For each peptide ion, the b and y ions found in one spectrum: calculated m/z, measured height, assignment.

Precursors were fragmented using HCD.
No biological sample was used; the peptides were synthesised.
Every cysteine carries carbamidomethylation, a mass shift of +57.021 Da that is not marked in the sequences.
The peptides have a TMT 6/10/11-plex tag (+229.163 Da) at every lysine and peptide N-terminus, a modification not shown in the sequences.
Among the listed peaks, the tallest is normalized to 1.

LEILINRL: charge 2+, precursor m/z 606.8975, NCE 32
132.102 (0.020) <y1>;
288.203 (0.050) <y2>;
343.254 (0.440) <b1>;
402.246 (0.100) <y3>;
472.297 (0.460) <b2>;
515.330 (0.120) <y4>;
541.350 (1.000) <b7(2+)>;
585.381 (0.490) <b3>;
628.414 (0.240) <y5>;
698.465 (0.690) <b4>;
741.498 (0.280) <y6>;
811.549 (0.330) <b5>;
870.541 (0.340) <y7>;
925.592 (0.100) <b6>

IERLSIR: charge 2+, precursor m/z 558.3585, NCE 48
175.119 (1.000) <y1>;
288.203 (0.060) <y2>;
322.714 (0.020) <y5(2+)>;
343.254 (0.230) <b1>;
371.245 (0.020) <b4(2+)>;
375.235 (0.080) <y3>;
387.235 (0.020) <y6(2+)>;
414.761 (0.040) <b5(2+)>;
471.303 (0.090) <b6(2+)>;
472.297 (0.220) <b2>;
488.319 (0.110) <y4>;
628.398 (0.080) <b3>;
644.420 (0.020) <y5>;
741.482 (0.010) <b4>;
828.514 (0.020) <b5>

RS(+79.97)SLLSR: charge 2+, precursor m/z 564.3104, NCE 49
175.119 (1.000) <y1>;
262.151 (0.140) <y2>;
375.235 (0.070) <y3>;
386.271 (0.170) <b1>;
488.319 (0.070) <y4>;
575.351 (0.150) <y5>

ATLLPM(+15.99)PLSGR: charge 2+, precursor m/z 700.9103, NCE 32
175.119 (0.133) <y1>;
301.207 (0.333) <b1>;
402.255 (0.267) <b2>;
515.339 (0.467) <b3>;
529.309 (0.133) <y5>;
628.423 (1.000) <b4>;
773.397 (0.267) <y7>;
872.511 (0.133) <b6>;
886.482 (0.067) <y8>;
1100.613 (0.133) <y10>

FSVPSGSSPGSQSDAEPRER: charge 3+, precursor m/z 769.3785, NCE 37
175.119 (0.300) <y1>;
279.161 (1.000) <y4(2+)>;
304.162 (0.070) <y2>;
343.683 (0.030) <y5(2+)>;
377.239 (0.230) <b1>;
379.201 (0.760) <y6(2+)>;
436.715 (0.050) <y7(2+)>;
464.271 (0.500) <b2>;
480.231 (0.050) <y8(2+)>;
544.260 (0.050) <y9(2+)>;
557.315 (0.330) <y4>;
563.339 (0.920) <b3>;
587.776 (0.060) <y10(2+)>;
616.287 (0.020) <y11(2+)>;
664.813 (0.390) <y12(2+)>;
686.358 (0.020) <y5>;
708.329 (0.090) <y13(2+)>;
747.424 (0.080) <b5>;
751.845 (0.020) <y14(2+)>;
757.395 (0.240) <y6>;
780.356 (0.040) <y15(2+)>;
804.445 (0.120) <b6>;
823.872 (0.060) <y16(2+)>;
872.398 (0.500) <y17(2+)>;
891.477 (0.170) <b7>;
921.932 (0.050) <y18(2+)>;
959.454 (0.050) <y8>;
965.448 (0.110) <y19(2+)>;
978.509 (0.270) <b8>;
1066.508 (0.110) <b19(2+)>;
1087.513 (0.030) <y9>;
1132.584 (0.020) <b10>;
1231.566 (0.030) <y11>;
1328.619 (0.040) <y12>;
1549.733 (0.030) <b14>

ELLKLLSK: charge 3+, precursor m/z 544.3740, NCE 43
359.213 (1.000) <b1>;
376.276 (0.390) <y1>;
463.308 (0.830) <y2>;
471.823 (0.560) <b4(2+)>;
472.297 (0.760) <b2>;
523.871 (0.150) <y5(2+)>;
528.365 (0.390) <b5(2+)>;
576.392 (0.630) <y3>;
580.413 (0.120) <y6(2+)>;
584.907 (0.180) <b6(2+)>;
585.381 (0.610) <b3>;
628.423 (0.090) <b7(2+)>;
636.955 (0.270) <y7(2+)>;
689.476 (0.600) <y4>;
942.639 (0.070) <b4>;
1046.734 (0.040) <y5>;
1055.723 (0.040) <b5>

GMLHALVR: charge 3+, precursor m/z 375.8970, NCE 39
175.119 (0.379) <y1>;
274.187 (0.091) <y2>;
287.192 (0.424) <b1>;
298.187 (0.076) <y5(2+)>;
334.691 (0.091) <b4(2+)>;
387.271 (0.212) <y3>;
418.232 (1.000) <b2>;
458.309 (0.530) <y4>;
531.316 (0.394) <b3>;
595.367 (0.091) <y5>

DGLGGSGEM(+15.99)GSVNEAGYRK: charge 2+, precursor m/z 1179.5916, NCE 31
345.197 (0.428) <b1>;
376.276 (0.286) <y1>;
515.303 (0.286) <b3>;
823.499 (0.428) <y5>;
902.442 (0.286) <b8>;
1007.497 (1.000) <y18(2+)>;
1066.584 (0.143) <y7>

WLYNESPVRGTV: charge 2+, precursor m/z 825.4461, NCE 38
118.086 (0.020) <y1>;
219.134 (0.040) <y2>;
416.250 (1.000) <b1>;
432.257 (0.110) <y4>;
529.334 (0.590) <b2>;
531.325 (0.010) <y5>;
628.378 (0.200) <y6>;
687.872 (0.250) <b9(2+)>;
692.397 (0.320) <b3>;
715.410 (0.490) <y7>;
766.907 (0.060) <b11(2+)>;
806.440 (0.240) <b4>;
844.452 (0.100) <y8>;
935.482 (0.320) <b5>;
958.495 (0.190) <y9>;
1022.514 (0.400) <b6>;
1119.567 (0.010) <b7>;
1121.559 (0.390) <y10>;
1218.636 (0.080) <b8>;
1234.643 (0.430) <y11>

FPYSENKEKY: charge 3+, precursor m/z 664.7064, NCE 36
377.239 (0.480) <b1>;
474.291 (0.020) <b2>;
513.323 (0.050) <y4(2+)>;
539.339 (0.130) <y2>;
570.345 (0.110) <y5(2+)>;
634.866 (0.030) <y6(2+)>;
637.355 (0.040) <b3>;
662.869 (0.020) <b7(2+)>;
668.382 (0.080) <y3>;
678.382 (0.120) <y7(2+)>;
724.387 (0.020) <b4>;
727.390 (0.100) <b8(2+)>;
759.914 (0.100) <y8(2+)>;
808.440 (1.000) <y9(2+)>;
853.429 (0.050) <b5>;
967.472 (0.020) <b6>;
1139.682 (0.020) <y5>;
1355.757 (0.030) <y7>;
1518.820 (0.020) <y8>;
1615.873 (0.010) <y9>

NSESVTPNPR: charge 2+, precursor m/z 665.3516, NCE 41
175.119 (0.542) <y1>;
272.172 (0.938) <y2>;
344.213 (0.688) <b1>;
431.245 (0.208) <b2>;
483.267 (0.562) <y4>;
560.288 (0.583) <b3>;
584.315 (0.188) <y5>;
647.320 (1.000) <b4>;
746.388 (0.875) <b5>;
770.416 (0.542) <y7>;
847.436 (0.750) <b6>;
899.458 (0.125) <y8>;
986.490 (0.312) <y9>;
1058.532 (0.250) <b8>

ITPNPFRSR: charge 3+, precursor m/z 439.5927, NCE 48
175.119 (0.390) <y1>;
209.630 (0.010) <y3(2+)>;
262.151 (0.340) <y2>;
283.164 (0.010) <y4(2+)>;
331.690 (0.160) <y5(2+)>;
343.254 (1.000) <b1>;
388.712 (0.030) <y6(2+)>;
418.252 (0.020) <y3>;
437.238 (0.080) <y7(2+)>;
444.302 (0.740) <b2>;
487.762 (0.020) <y8(2+)>;
655.398 (0.060) <b4>;
662.373 (0.040) <y5>;
776.416 (0.010) <y6>;
873.469 (0.020) <y7>

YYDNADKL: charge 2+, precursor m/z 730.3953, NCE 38
393.234 (0.540) <b1>;
489.360 (1.000) <y2>;
556.297 (0.160) <b2>;
604.387 (0.150) <y3>;
664.848 (0.140) <b7(2+)>;
671.324 (0.740) <b3>;
675.424 (0.140) <y4>;
785.367 (0.190) <b4>;
789.467 (0.380) <y5>;
856.404 (0.110) <b5>;
904.494 (0.170) <y6>;
971.431 (0.590) <b6>;
1067.557 (0.280) <y7>

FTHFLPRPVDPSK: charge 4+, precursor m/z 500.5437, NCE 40
280.684 (0.050) <y3(2+)>;
308.176 (0.380) <b3(2+)>;
376.276 (0.560) <y1>;
376.889 (0.010) <b7(3+)>;
377.239 (0.390) <b1>;
381.710 (0.090) <b4(2+)>;
436.258 (0.030) <y6(2+)>;
438.252 (0.030) <b5(2+)>;
463.308 (0.380) <y2>;
478.286 (0.820) <b2>;
514.309 (0.050) <y7(2+)>;
560.361 (1.000) <y3>;
562.835 (0.350) <y8(2+)>;
564.829 (0.020) <b7(2+)>;
615.345 (0.600) <b3>;
619.377 (0.130) <y9(2+)>;
662.890 (0.020) <b9(2+)>;
675.387 (0.070) <y4>;
692.911 (0.110) <y10(2+)>;
720.404 (0.100) <b10(2+)>;
762.414 (0.080) <b4>;
774.456 (0.010) <y5>;
871.509 (0.130) <y6>;
875.498 (0.050) <b5>;
972.550 (0.010) <b6>